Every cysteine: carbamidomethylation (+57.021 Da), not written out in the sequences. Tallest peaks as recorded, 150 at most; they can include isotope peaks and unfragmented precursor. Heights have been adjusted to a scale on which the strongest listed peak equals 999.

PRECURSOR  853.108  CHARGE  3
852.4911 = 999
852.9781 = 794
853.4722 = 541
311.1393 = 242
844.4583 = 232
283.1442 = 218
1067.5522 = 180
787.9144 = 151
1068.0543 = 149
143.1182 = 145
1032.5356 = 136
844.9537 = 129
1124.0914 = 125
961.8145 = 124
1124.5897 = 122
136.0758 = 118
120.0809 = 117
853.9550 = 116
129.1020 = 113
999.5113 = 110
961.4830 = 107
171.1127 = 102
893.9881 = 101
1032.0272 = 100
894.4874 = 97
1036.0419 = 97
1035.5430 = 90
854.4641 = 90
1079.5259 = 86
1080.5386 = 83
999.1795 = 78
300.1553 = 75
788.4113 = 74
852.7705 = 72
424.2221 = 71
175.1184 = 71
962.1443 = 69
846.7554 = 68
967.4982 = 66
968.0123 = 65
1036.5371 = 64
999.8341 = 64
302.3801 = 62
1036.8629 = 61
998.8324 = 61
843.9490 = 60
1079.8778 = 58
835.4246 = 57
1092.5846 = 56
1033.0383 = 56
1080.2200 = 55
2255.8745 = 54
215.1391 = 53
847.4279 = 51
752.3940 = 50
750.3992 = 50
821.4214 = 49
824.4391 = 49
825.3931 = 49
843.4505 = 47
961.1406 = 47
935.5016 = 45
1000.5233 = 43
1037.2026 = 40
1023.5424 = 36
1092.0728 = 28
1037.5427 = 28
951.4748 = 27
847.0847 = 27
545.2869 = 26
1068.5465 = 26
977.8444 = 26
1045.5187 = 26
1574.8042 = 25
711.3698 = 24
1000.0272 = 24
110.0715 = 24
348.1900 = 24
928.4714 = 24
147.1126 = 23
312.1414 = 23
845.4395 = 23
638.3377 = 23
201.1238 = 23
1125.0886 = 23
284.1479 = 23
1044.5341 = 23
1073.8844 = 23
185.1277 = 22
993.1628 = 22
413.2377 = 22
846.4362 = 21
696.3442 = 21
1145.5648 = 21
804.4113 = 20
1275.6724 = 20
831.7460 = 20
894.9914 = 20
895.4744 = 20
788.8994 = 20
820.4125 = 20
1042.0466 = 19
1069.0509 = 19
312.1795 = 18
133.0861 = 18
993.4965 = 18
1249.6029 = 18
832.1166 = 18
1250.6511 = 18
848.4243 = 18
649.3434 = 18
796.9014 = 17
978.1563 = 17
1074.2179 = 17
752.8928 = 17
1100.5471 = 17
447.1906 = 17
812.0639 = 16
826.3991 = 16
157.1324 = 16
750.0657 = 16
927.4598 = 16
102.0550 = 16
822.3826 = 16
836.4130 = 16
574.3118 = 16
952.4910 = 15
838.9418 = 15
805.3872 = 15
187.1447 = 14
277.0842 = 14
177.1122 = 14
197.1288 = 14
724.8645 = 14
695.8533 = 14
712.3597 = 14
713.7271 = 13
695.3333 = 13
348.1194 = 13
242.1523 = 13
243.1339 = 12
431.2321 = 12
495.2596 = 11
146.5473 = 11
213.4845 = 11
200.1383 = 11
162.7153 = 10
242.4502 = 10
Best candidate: FYLAEM[+15.9949]VIAIDSVHQLHYVHR [high]
PTMs: oxidation on M6 | Share of listed intensity explained: 39% | Species: Homo sapiens | Order taken from the database: F1-Y2, S12-V13, H14-L16, Y18-V19
Fragment assignments: y1 (175.1184), y2 (312.1795), y4 (574.3118), y5 (711.3698), y8++ (545.2869), y10 (1275.6724), y10++ (638.3377), y11++ (695.8533), y12++ (752.3940), y13 (1574.8042), y13++ (787.9144), y14++ (844.4583), y15++ (893.9881), y16++ (967.4982), y17++ (1032.0272), y18++ (1067.5522), y19++ (1124.0914), b2 (311.1393), b3 (424.2221), b4 (495.2596), y16-CH4SO++ (935.5016), y17-CH4SO++ (1000.0272), y18-CH4SO++ (1035.5430), a2 (283.1442), precursor-NH3+++ (847.4279), internal LA-CO (157.1324), internal LA (185.1277), internal QL (242.1523), internal EM[+15.9949] (277.0842), internal AID (300.1553), internal AEM[+15.9949] (348.1194), internal YLA (348.1900), internal IAID (413.2377), internal M[+15.9949]VIA (431.2321), internal AEM[+15.9949]V (447.1906), Imm-E (102.0550), Imm-H (110.0715), Imm-F (120.0809), Imm-Y (136.0758), a2 isotope (284.1479), b2 isotope (312.1414), y12++ isotope (752.8928), y13++ isotope (788.4113), y14++ isotope (844.9537), y15++ isotope (894.4874), y15++ 2nd isotope (894.9914), y17-CH4SO++ isotope (1000.5233), y17++ isotope (1032.5356), y17++ 2nd isotope (1033.0383), y18-CH4SO++ isotope (1036.0419), y18-CH4SO++ 2nd isotope (1036.5371), y18++ isotope (1068.0543), y18++ 2nd isotope (1068.5465), y18++ 3rd isotope (1069.0509), y19++ isotope (1124.5897), y19++ 2nd isotope (1125.0886)

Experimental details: Material from Homo sapiens was analysed. Proteins were digested with trypsin. Note that fragmentation was by HCD.